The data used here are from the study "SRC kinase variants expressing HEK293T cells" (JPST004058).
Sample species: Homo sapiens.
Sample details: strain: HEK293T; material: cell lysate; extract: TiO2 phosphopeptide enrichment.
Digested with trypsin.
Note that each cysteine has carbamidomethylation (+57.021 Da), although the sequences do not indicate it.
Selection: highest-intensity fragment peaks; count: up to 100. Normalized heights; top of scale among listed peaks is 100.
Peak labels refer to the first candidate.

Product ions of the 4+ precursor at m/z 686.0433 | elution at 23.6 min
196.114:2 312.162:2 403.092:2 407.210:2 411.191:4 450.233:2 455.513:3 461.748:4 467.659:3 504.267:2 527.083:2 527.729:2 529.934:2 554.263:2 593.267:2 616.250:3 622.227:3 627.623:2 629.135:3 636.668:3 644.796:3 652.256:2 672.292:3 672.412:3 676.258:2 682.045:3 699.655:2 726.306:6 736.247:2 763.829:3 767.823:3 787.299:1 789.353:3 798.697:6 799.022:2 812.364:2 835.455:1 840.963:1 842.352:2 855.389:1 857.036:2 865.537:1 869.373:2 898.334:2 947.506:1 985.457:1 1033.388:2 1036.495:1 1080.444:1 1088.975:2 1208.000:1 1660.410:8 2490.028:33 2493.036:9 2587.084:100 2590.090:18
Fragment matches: {"y6": 726.306, "y8": 898.334, "y9 2+": 527.729, "y13 2+": 763.829, "y14 2+": 812.364, "y18 2+": 1088.975, "y21": 2490.028, "y22": 2587.084, "b5": 450.233, "y3-NH3": 312.162, "y18-NH3 2+": 1080.444, "b22-NH3": 2493.036, "int PPTD": 411.191}
First choice: GPPPTDPY(+79.97)GRPPPYDRGDY(+79.97)GPPGR
Assignment confidence: 0.90
Molecular formula: C116H167N33O41P2 | Intensity explained: 59% | Bond coverage: 9 of 23 | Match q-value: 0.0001 | From protein: Cleavage and polyadenylation specificity factor subunit 6 (CPSF6, Q16630) | Precursor neutral mass: 2740.144 Da